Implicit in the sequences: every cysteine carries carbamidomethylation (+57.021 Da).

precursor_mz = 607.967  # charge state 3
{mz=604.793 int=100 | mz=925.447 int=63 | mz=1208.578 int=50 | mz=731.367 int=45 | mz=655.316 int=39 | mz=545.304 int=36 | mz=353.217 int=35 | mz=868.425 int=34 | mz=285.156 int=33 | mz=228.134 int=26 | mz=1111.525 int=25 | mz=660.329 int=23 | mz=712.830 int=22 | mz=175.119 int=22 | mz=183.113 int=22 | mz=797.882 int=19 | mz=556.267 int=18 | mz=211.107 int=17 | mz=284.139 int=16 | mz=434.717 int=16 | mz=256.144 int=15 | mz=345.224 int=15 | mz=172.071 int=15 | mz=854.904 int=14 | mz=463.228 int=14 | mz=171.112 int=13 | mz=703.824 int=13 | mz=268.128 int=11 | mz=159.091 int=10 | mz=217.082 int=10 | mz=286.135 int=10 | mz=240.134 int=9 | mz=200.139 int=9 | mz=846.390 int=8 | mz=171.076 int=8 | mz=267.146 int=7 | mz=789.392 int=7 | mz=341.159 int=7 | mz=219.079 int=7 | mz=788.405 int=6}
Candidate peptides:
1. INGLDTPWGHADAEAVR (confidence 0.99)
PTMs: none
Theoretical neutral mass: 1820.8806 Da
Intensity explained: 88%
Cleavages seen: 14 of 16
From protein: Citrate lyase, beta subunit (citE, Q5LXD8)
Location: 71-87
Species: Ruegeria pomeroyi
Assignments:
ion	m/z
Imm-W	159.091
GL internal	171.112
NG internal	172.071
y1	175.119
a2	200.139
b2-NH3	211.107
DT internal	217.082
b2	228.134
PW-CO internal	256.144
b3-H2O	267.146
b3-NH3	268.128
PW internal	284.139
b3	285.156
PWG internal	341.159
y3	345.224
y8²⁺	434.717
y9²⁺	463.228
y5	545.304
y10²⁺	556.267
y11²⁺	604.793
y12²⁺	655.316
y6	660.329
y13-H2O²⁺	703.824
y13²⁺	712.830
y7	731.367
y15²⁺	797.882
y16-NH3²⁺	846.390
y16²⁺	854.904
y8	868.425
y9	925.447
y10	1111.525
y11	1208.578

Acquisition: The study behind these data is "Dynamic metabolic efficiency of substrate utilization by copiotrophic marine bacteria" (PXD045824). The study covers Alteromonas macleodii and Ruegeria pomeroyi DSS-3. Sample details: strain: DSS-3; material: cells; medium: acetate. Proteins were subjected to digestion with trypsin. Instrument = Orbitrap Fusion.